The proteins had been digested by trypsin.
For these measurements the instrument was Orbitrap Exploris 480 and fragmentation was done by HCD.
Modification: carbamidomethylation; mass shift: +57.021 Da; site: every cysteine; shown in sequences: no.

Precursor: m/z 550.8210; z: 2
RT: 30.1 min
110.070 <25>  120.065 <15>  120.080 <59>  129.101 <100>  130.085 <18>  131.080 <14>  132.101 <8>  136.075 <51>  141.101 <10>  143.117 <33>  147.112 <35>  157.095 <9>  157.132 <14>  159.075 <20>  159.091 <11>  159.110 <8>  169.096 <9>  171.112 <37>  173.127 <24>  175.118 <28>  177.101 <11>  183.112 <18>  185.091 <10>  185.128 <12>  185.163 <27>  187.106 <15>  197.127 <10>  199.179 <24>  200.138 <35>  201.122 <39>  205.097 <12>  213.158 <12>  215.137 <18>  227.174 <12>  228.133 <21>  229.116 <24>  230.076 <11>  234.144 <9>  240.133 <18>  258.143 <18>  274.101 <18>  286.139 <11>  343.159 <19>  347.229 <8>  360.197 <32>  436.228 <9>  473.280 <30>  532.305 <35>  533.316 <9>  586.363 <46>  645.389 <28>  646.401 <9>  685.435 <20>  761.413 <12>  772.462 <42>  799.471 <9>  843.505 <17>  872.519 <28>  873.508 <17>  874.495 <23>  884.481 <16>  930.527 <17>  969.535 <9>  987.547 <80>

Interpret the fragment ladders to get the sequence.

Converting the precursor at m/z 550.8210 (2+) to neutral mass gives 1099.627 Da.

y ladder, starting at 19.018 for water plus a proton, read from the C-terminus:
y1 175.118: +156.100 = R
y? 360.197: +185.079 = possibly A + N, or G + Q (order not shown)
y? 473.280: +113.083 = L/I
y? 586.363: +113.083 = L/I
y? 685.435: +99.072 = V
y? 772.462: +87.027 = S
y? 843.505: +71.043 = A
y? 930.527: +87.022 = S
y? 987.547: +57.020 = G
The whole peptide (MH+) lies 113.09 above the last y ion, matching L/I

b series, N-terminal residue first, counted from a proton (1.007):
b2 171.112: +170.105 = possibly A + V, or G + L/I (order not shown)
b3 258.143: +87.031 = S

Sequence with mass gaps: LGSASVLL[185.079]R. I and L are not distinguished.

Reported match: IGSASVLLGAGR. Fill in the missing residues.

Gap 185.079 -> GAG (185.080)
Its calculated mass is 1099.635 Da, and the precursor gives 1099.627.

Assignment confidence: 0.90
Explained peaks: 175.118 is y1; 360.197 is y4; 473.280 is y5; 586.363 is y6; 685.435 is y7; 772.462 is y8; 843.505 is y9; 930.527 is y10; 987.547 is y11; 171.112 is b2; 258.143 is b3; 969.535 is y11-H2O; 240.133 is b3-H2O; 143.117 is a2